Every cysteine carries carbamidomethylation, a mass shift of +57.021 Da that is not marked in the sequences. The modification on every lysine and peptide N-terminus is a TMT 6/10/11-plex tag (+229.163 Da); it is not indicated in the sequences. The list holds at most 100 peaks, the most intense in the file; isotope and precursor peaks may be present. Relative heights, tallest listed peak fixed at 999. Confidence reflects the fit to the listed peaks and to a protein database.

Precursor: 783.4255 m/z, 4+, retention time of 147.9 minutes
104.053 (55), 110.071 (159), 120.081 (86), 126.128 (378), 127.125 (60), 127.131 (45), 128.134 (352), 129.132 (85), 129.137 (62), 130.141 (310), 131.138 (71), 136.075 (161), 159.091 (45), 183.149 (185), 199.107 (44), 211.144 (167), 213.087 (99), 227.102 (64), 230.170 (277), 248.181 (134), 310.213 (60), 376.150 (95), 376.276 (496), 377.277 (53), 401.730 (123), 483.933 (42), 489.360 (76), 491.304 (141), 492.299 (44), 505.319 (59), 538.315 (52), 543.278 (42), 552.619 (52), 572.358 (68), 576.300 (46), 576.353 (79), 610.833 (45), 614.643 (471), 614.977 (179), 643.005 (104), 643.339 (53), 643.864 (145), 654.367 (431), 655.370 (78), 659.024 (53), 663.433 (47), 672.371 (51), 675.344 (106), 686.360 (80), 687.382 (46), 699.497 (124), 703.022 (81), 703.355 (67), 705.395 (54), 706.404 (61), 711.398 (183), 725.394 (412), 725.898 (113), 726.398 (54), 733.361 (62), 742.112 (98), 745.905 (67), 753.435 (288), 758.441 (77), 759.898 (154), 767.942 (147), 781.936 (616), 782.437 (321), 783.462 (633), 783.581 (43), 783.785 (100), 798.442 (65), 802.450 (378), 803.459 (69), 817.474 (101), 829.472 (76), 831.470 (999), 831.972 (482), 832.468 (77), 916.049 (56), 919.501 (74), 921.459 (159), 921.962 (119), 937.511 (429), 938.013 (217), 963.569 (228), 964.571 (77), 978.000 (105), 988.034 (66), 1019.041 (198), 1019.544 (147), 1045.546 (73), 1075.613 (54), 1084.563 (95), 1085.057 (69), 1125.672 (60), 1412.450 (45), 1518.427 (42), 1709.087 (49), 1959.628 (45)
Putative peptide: MDLEKPNYIVPDYMPLVYDK (prob. 0.99)
Mods: only the fixed ones
Elemental formula: C137[13C]12H231N26[15N]3O39S2
Monoisotopic mass: 3129.6739 Da
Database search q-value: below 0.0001
From protein: AAA+ ATPase domain-containing protein (DYNC1H1, A0ABI7XU61)
Residues: 3113-3132
Residues whose order the peaks leave open: M1-K5, P6-N7, I9-V10, P11-D12, P15-L16
Interpreted peaks:
831.470,b10^2+
376.276,y1
831.972,b10^2+ M+1
654.367,y3
937.511,b12^2+
725.394,b8^2+
126.128,reporter
128.134,reporter
130.141,reporter
753.435,y4
230.170,tag ion
963.569,y6
938.013,b12^2+ M+1
1019.041,b13^2+
183.149,PL-CO internal
211.144,PL internal
136.075,Imm-Y
1019.544,b13^2+ M+1
643.864,b7^2+
491.304,y2
725.898,b8^2+ M+1
213.087,PD internal
376.150,PDY internal
1084.563,b14^2+
129.132,reporter
655.370,y3 M+1
964.571,y6 M+1
832.468,b10^2+ M+2
131.138,reporter
1085.057,b14^2+ M+1
129.137,reporter
127.125,reporter
310.213,IVP internal
104.053,Imm-M
1075.613,b5
726.398,b8^2+ M+2
377.277,y1 M+1
538.315,b5^2+
127.131,reporter

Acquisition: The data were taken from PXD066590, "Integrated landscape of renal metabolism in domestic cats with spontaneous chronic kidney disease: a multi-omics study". The material is from Felis catus. Recorded for this sample: material: kidney medulla. The peptides result from digestion with trypsin. Mass spectrometer used: Orbitrap Fusion Lumos.